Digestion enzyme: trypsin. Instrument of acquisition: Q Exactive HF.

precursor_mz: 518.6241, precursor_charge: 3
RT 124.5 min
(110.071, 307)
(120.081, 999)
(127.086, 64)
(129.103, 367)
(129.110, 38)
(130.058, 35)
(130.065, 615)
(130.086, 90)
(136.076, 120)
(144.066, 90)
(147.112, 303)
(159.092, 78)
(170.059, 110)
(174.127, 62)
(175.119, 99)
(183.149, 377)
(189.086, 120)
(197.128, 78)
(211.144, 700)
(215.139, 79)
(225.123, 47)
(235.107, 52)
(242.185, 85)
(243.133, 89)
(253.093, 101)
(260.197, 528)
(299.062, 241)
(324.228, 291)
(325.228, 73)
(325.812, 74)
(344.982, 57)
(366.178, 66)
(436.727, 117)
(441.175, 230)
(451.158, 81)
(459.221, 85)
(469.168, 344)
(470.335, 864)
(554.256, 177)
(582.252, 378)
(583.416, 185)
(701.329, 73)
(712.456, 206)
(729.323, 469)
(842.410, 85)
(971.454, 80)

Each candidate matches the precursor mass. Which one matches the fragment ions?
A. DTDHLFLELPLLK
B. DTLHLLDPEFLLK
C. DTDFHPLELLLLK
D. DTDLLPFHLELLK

(A)
Matched b and y ions by option: 10 for A, 2 for B, 2 for C and 2 for D.

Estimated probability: 0.99
Identified fragments: 110.071 = Imm-H | 120.081 = Imm-F | 129.103 = y1-H2O | 130.086 = y1-NH3 | 147.112 = y1 | 183.149 = internal LP-CO | 189.086 = a2 | 211.144 = internal LP | 215.139 = internal LE-CO | 225.123 = internal LE-H2O | 242.185 = y2-H2O | 243.133 = internal LE | 253.093 = internal DH | 260.197 = y2 | 324.228 = internal LPL | 366.178 = internal DHL | 441.175 = a4 | 451.158 = b4-H2O | 469.168 = b4 | 470.335 = y4 | 554.256 = a5 | 582.252 = b5 | 583.416 = y5 | 701.329 = a6 | 712.456 = y6 | 729.323 = b6 | 842.410 = b7 | 971.454 = b8